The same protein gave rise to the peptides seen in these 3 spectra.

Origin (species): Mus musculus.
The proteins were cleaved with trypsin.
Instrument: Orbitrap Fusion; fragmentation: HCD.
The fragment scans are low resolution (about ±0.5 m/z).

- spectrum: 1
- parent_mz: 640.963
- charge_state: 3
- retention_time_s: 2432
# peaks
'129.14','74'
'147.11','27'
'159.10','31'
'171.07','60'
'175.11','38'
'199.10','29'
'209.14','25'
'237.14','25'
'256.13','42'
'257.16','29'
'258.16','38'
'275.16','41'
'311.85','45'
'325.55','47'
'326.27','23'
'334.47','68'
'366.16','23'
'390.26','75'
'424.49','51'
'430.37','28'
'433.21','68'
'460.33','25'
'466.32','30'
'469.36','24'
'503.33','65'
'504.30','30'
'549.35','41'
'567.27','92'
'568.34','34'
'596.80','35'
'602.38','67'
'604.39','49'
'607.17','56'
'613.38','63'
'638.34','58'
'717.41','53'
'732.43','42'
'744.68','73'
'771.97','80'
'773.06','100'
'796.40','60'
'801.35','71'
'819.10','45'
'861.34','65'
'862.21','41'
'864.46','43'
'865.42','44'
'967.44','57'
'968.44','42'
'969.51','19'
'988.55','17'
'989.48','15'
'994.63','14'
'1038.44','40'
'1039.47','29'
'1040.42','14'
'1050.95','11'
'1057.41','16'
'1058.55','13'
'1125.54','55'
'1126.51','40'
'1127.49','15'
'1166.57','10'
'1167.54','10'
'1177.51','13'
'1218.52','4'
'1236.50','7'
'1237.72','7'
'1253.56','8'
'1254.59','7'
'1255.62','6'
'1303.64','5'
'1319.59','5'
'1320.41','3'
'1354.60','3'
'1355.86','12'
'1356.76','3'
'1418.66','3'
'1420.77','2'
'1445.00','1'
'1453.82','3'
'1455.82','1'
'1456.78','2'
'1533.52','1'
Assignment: HVDTNTQSACFDVIDQK, very high, 99%
Peaks accounted for: 129.14: y1-H2O, 147.11: y1, 209.14: a2, 237.14: b2, 275.16: y2, 390.26: y3, 503.33: y4, 567.27: b5, 568.34: b5 isotope, 602.38: y5, 717.41: y6, 796.40: b7, 864.46: y7, 967.44: y8, 968.44: y8 isotope, 1038.44: y9, 1057.41: b10, 1058.55: b10 isotope, 1125.54: y10, 1126.51: y10 isotope, 1236.50: y11-NH3, 1253.56: y11, 1254.59: y11 isotope, 1319.59: b12, 1320.41: b12 isotope, 1354.60: y12, 1418.66: b13

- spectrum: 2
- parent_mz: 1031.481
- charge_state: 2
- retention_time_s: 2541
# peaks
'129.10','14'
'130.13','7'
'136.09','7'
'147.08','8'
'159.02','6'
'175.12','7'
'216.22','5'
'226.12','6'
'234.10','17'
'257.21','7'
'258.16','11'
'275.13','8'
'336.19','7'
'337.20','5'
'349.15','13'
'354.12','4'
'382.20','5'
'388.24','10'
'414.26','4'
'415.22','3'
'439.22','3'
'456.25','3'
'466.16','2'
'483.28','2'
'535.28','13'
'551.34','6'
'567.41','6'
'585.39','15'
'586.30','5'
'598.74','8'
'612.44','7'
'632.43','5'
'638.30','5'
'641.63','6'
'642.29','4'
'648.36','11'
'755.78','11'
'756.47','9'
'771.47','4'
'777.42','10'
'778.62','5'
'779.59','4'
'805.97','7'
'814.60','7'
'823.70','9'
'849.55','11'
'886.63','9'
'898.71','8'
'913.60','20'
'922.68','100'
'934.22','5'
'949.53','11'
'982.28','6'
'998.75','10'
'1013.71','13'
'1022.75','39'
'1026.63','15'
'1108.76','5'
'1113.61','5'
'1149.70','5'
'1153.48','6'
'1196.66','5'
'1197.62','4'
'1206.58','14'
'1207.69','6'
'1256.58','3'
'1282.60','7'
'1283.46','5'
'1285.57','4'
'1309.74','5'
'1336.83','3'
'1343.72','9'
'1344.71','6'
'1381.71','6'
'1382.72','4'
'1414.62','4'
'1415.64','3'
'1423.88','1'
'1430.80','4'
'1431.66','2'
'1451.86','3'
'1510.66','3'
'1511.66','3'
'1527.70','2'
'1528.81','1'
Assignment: SMPTSQSHGSLTAELWDSK, very high, 99%
Peaks accounted for: 129.10: y1-H2O, 147.08: y1, 159.02: immonium W, 216.22: y2-H2O, 234.10: y2, 349.15: y3, 535.28: y4, 632.43: b6, 648.36: y5, 777.42: y6, 823.70: y15++, 913.60: y17-H2O++ or b9, 922.68: y17++, 949.53: y8, 1022.75: precursor-H2O++, 1113.61: b11, 1149.70: y10, 1196.66: b12-H2O, 1206.58: y11, 1207.69: y11 isotope, 1285.57: b13, 1343.72: y12, 1344.71: y12 isotope, 1414.62: b14, 1415.64: b14 isotope, 1430.80: y13, 1431.66: y13 isotope, 1510.66: b15-NH3, 1511.66: b15-NH3 isotope, 1527.70: b15, 1528.81: b15 isotope

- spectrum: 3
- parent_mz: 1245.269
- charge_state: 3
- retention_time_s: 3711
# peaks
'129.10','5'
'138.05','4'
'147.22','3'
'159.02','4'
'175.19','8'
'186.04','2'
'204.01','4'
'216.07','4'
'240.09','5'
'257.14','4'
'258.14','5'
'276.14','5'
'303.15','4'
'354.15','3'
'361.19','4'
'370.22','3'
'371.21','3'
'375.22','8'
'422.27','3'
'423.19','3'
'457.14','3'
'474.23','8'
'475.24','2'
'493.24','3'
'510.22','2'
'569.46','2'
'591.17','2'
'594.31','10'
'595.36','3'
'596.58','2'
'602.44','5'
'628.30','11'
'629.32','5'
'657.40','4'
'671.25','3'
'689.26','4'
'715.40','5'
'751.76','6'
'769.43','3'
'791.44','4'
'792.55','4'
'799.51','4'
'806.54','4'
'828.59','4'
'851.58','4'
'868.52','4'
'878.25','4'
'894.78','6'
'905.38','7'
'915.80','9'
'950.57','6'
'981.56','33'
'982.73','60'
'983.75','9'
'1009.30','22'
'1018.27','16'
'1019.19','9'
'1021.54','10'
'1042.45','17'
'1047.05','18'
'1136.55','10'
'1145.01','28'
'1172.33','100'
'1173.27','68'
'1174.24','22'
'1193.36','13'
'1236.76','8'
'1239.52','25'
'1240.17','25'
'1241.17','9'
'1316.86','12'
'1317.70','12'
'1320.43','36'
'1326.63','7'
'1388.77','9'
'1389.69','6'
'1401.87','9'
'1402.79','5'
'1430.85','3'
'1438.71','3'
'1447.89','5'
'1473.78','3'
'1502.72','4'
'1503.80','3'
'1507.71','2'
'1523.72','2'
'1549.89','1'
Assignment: SAGSPSSDQDEKQLGQDESTAITSEQNDILKVVEK, very high, 99%
Peaks accounted for: 129.10: y1-H2O, 147.22: y1, 159.02: b2, 216.07: b3, 258.14: y2-H2O, 276.14: y2, 303.15: b4, 375.22: y3, 474.23: y4, 475.24: y4 isotope, 602.44: y5, 671.25: b8-H2O, 689.26: b8, 715.40: y6, 828.59: y7, 1145.01: y31+++, 1172.33: b12-NH3, 1173.27: b12-NH3 isotope, 1239.52: precursor-H2O+++, 1317.70: b13, 1401.87: y12 or y25++, 1502.72: y13, 1503.80: y13 isotope

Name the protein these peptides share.
Protein PRRC2C (Prrc2c, Q3TLH4).